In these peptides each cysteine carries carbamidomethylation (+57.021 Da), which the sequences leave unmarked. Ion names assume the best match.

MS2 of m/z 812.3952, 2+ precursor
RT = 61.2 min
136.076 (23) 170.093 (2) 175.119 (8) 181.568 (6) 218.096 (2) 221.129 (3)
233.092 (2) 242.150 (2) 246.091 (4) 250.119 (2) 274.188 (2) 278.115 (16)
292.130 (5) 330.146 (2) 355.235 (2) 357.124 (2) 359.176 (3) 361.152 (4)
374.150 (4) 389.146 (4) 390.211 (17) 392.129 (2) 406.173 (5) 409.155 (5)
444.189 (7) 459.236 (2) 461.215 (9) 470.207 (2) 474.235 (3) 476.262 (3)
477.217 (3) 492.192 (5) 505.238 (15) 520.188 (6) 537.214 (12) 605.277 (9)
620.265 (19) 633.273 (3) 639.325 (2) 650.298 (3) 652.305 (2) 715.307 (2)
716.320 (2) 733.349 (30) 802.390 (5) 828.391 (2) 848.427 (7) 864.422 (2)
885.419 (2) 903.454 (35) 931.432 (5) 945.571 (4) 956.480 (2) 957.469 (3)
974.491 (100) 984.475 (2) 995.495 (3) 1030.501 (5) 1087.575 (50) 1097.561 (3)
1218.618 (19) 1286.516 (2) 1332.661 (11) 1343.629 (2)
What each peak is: y8 974.491, y9 1087.575, y7 903.454, y6 733.349, Imm-Y 136.076, y10 1218.618, y5 620.265, y3 390.211, internal YN 278.115, y4 505.238, b5 537.214, y11 1332.661, y1 175.119, b5-NH3 520.188, b4 406.173, internal YNM 409.155, b3 292.130, internal NM 246.091, b4-NH3 389.146, b6-NH3 633.273, internal NMI 359.176, y8-NH3 957.469, b6 650.298, internal NM-CO 218.096, y6-NH3 716.320, internal AK[Acetyl] 242.150, internal IAK[Acetyl] 355.235, internal YN-CO 250.119, y8-H2O 956.480, b12-H2O 2+ 652.305
Ranked matches:
  GAYNMIAK[Acetyl]LDDSQR 0.99
Chemical formula: C68H110N20O24S; Calculated mass: 1622.7723 Da; Precursor error: +2.2 ppm; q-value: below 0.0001; Organism: Saccharomyces cerevisiae; Stretches of unproven order: G1-Y3, S12-Q13
Likely co-fragmented peptide: YHGEVEIGCDGSVVEYYPGFR, 3+, precursor 811.70. Ions: y4 476.262, y5 639.325, b6 715.307, y6 802.390, b7 828.391, y7 931.432, y8 1030.501

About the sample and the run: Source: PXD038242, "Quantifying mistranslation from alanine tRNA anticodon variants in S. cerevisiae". The material is from Saccharomyces cerevisiae. Conditions of this sample: material: cells; medium: medium lacking leucine and uracil. Proteins were proteolysed with trypsin. The instrument in this experiment was Orbitrap Eclipse; ions were fragmented by HCD.